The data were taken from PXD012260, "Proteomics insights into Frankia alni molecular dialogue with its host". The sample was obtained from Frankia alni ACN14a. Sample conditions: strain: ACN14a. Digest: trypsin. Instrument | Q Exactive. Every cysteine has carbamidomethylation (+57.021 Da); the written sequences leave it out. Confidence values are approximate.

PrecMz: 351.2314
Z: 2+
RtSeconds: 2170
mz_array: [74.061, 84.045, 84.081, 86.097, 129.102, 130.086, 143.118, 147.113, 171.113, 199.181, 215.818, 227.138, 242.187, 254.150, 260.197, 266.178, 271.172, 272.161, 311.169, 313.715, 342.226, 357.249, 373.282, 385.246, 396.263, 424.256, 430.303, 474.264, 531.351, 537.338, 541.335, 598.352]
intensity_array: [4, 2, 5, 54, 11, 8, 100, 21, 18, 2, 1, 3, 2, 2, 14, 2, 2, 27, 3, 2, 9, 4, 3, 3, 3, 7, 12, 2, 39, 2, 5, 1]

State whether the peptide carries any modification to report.
The answer is no.

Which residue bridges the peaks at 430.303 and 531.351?
They sit 101.048 apart, and that matches threonine (T) (residue mass 101.048).

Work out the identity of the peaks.
147.11,y1 +K
260.20,y2 +I
373.28,y3 +L
430.30,y4 +G
531.35,y5 +T
266.18,y5 2+
171.11,b2 +GL
272.16,b3 +T
129.10,y1-H2O
130.09,y1-NH3
242.19,y2-H2O
313.72,y6-H2O 2+
254.15,b3-H2O
311.17,b4-H2O
424.26,b5-H2O
537.34,b6-H2O
143.12,a2
342.23,prec-H2O 2+
385.25,LTGL internal
74.06,Imm-T
84.08,Imm-K-NH3
86.10,Imm-L/I

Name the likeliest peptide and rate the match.
GLTGLIK (confidence 98%)